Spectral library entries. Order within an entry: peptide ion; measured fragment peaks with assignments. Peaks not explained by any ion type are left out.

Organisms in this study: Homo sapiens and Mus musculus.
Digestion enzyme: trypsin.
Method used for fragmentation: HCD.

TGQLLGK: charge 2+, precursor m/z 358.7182
- m/z 129.102 intensité 100 y1-H2O+
- m/z 130.087 intensité 38 y1-NH3+
- m/z 131.081 intensité 24 a2+
- m/z 147.113 intensité 54 y1+
- m/z 159.076 intensité 24 b2+
- m/z 204.135 intensité 43 y2+
- m/z 287.134 intensité 15 b3+
- m/z 299.171 intensité 16 internal-GQL
- m/z 317.217 intensité 26 y3+
- m/z 430.303 intensité 30 y4+
- m/z 558.365 intensité 14 y5+
- m/z 598.360 intensité 14 y6-NH3+
- m/z 615.381 intensité 49 y6+
Chance of being right: 99%

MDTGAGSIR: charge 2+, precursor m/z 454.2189
- m/z 129.066 intensité 2 internal-GA
- m/z 131.082 intensité 4 internal-TG-CO
- m/z 141.066 intensité 4 internal-TG-H2O
- m/z 145.061 intensité 3 internal-GS
- m/z 158.093 intensité 3 y1-NH3+
- m/z 159.076 intensité 10 internal-TG
- m/z 175.119 intensité 22 y1+
- m/z 189.088 intensité 4 internal-DT-CO
- m/z 199.072 intensité 3 internal-DT-H2O
- m/z 217.082 intensité 6 internal-DT
- m/z 219.080 intensité 30 a2+
- m/z 247.074 intensité 50 b2+
- m/z 256.093 intensité 4 internal-DTG-H2O
- m/z 271.177 intensité 4 y2-NH3+
- m/z 274.105 intensité 2 internal-DTG
- m/z 288.203 intensité 4 y2+
- m/z 322.180 intensité 6 y7-H2O++
- m/z 345.141 intensité 2 internal-DTGA
- m/z 348.123 intensité 7 b3+
- m/z 375.235 intensité 3 y3+
- m/z 379.692 intensité 11 y8-H2O++
- m/z 415.231 intensité 4 y4-NH3+
- m/z 432.256 intensité 40 y4+
- m/z 445.217 intensité 5 parent-H2O++
- m/z 503.295 intensité 29 y5+
- m/z 542.307 intensité 2 y6-H2O+
- m/z 560.315 intensité 78 y6+
- m/z 643.351 intensité 5 y7-H2O+
- m/z 661.363 intensité 100 y7+
- m/z 758.378 intensité 28 y8-H2O+
- m/z 776.390 intensité 90 y8+
Chance of being right: 99%